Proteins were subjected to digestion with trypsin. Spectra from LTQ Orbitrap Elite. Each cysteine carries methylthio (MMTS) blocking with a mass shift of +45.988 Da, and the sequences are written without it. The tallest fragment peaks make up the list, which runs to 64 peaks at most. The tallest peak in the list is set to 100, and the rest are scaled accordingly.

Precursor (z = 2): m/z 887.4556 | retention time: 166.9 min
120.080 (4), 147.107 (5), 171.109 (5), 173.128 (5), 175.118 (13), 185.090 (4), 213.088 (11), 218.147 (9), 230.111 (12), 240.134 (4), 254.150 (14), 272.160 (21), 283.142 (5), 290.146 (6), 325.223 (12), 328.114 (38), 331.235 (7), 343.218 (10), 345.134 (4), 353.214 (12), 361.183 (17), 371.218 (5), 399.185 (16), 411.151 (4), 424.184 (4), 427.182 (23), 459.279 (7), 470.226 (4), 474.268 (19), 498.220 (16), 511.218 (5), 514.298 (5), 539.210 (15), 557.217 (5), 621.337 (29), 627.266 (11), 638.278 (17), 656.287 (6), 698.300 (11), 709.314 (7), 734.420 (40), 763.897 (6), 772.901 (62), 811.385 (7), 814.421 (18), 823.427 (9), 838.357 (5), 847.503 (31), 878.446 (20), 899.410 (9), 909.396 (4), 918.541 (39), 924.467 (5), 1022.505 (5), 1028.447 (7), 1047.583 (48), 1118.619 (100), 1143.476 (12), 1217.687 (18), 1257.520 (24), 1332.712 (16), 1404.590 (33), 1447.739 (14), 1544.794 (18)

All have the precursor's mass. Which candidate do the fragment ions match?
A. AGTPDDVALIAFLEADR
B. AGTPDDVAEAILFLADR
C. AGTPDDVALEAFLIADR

It's B: AGTPDDVAEAILFLADR.

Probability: 99%
Matched peaks: 1118.619 = y10 | 772.901 = y14^2+ | 1047.583 = y9 | 734.420 = y6 | 918.541 = y8 | 328.114 = int. PDD | 847.503 = y7 | 621.337 = y5 | 427.182 = int. PDDV | 878.446 = precursor-H2O^2+ | 474.268 = y4 | 814.421 = y15-H2O^2+ | 1544.794 = y14 | 1217.687 = y11 | 361.183 = y3 | 638.278 = b7-H2O | 1332.712 = y12 | 498.220 = int. PDDVA | 539.210 = b6-H2O | 1447.739 = y13 | 175.118 = y1 | 230.111 = b3 | 213.088 = int. PD | 823.427 = y15^2+ | 709.314 = b8-H2O | 656.287 = b7 | 290.146 = y2 | 763.897 = y14-H2O^2+ | 838.357 = b9-H2O | 557.217 = b6 | 909.396 = b10-H2O | 185.090 = int. PD-CO | 120.080 = imm(F) | 424.184 = b5-H2O